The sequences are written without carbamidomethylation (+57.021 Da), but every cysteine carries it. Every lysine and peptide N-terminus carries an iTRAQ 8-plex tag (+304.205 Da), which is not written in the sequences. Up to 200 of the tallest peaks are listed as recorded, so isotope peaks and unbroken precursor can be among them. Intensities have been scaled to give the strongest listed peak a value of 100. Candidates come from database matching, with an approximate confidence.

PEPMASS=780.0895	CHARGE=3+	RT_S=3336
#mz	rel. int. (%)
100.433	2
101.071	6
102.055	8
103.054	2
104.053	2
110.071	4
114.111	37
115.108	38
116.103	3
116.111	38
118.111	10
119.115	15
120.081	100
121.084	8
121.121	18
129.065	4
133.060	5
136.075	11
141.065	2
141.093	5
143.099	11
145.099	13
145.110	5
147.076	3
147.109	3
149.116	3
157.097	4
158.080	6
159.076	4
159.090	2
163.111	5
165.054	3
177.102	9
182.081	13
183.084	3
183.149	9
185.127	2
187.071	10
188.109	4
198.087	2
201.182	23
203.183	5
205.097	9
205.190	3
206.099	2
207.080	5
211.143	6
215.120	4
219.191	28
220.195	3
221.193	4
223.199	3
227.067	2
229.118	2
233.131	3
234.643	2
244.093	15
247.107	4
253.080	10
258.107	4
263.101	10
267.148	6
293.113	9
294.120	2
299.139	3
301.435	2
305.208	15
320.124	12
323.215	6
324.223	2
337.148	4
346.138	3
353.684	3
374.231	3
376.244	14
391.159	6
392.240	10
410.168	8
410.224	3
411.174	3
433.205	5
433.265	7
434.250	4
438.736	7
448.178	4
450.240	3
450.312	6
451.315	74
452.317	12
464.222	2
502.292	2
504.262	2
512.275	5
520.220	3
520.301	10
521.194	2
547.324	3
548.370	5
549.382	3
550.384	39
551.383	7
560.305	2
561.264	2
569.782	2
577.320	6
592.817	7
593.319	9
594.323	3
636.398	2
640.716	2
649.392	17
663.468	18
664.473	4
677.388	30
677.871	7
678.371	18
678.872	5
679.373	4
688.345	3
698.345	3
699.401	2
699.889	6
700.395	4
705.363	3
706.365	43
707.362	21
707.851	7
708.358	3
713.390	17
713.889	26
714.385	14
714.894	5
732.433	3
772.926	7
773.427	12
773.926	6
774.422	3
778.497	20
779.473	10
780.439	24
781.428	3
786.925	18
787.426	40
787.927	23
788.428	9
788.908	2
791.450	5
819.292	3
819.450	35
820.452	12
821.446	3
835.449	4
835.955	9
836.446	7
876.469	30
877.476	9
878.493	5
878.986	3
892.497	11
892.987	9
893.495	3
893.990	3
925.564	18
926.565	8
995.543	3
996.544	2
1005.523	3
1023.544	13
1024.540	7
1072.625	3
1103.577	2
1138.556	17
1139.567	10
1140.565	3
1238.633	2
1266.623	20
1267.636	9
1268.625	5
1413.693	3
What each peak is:
m/z 101.071: imm. Q
m/z 102.055: imm. E
m/z 114.111: reporter ion
m/z 115.108: reporter ion
m/z 116.103: reporter ion
m/z 116.111: reporter ion
m/z 118.111: reporter ion
m/z 119.115: reporter ion
m/z 121.121: reporter ion
m/z 320.124: int GFD
m/z 391.159: int FDQ
m/z 392.240: b1
m/z 410.168: int FFD
m/z 411.174: int FFD isotope
m/z 433.205: int IGFD
m/z 448.178: int GFDQ
m/z 451.315: y1
m/z 452.317: y1 isotope
m/z 502.292: b2-H2O
m/z 520.301: b2
m/z 550.384: y2
m/z 551.383: y2 isotope
m/z 560.305: b3-NH3
m/z 577.320: b3
m/z 663.468: y3
m/z 664.473: y3 isotope
m/z 678.371: a4
m/z 679.373: a4 isotope
m/z 688.345: b4-H2O
m/z 706.365: b4
m/z 707.362: b4 isotope
m/z 791.450: a5
m/z 819.450: b5
m/z 820.452: b5 isotope
m/z 876.469: b6
m/z 877.476: b6 isotope
m/z 925.564: y5
m/z 926.565: y5 isotope
m/z 995.543: a7
m/z 996.544: a7 isotope
m/z 1005.523: b7-H2O
m/z 1023.544: b7
m/z 1024.540: b7 isotope
m/z 1072.625: y6
m/z 1138.556: b8
m/z 1139.567: b8 isotope
m/z 1140.565: b8 2nd isotope
m/z 1238.633: a9
m/z 1266.623: b9
m/z 1267.636: b9 isotope
m/z 1413.693: b10
Suggested sequence: SQGEIGFDQFFDLVK (0.99)
Chemical formula: C94[13C]14H164N24[15N]2O31; Calculated mass: 2337.2466 Da; Share of listed intensity explained: 42%; Backbone bonds with an ion: 13 of 14; Source protein: Phosphoinositide phospholipase C (C7M84_022033, A0A3R7T0Z4); Location: 186-200; Measured neutral mass: 2337.247 Da

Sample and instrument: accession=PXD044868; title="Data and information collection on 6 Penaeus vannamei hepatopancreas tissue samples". The specimen is from Penaeus vannamei. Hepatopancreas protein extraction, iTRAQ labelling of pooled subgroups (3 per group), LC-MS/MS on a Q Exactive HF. Sample details: material: hepatopancreas; treatment: white spot syndrome virus infection; time: 12 h post infection. Proteolysis: trypsin. Acquisition instrument: Q Exactive HF.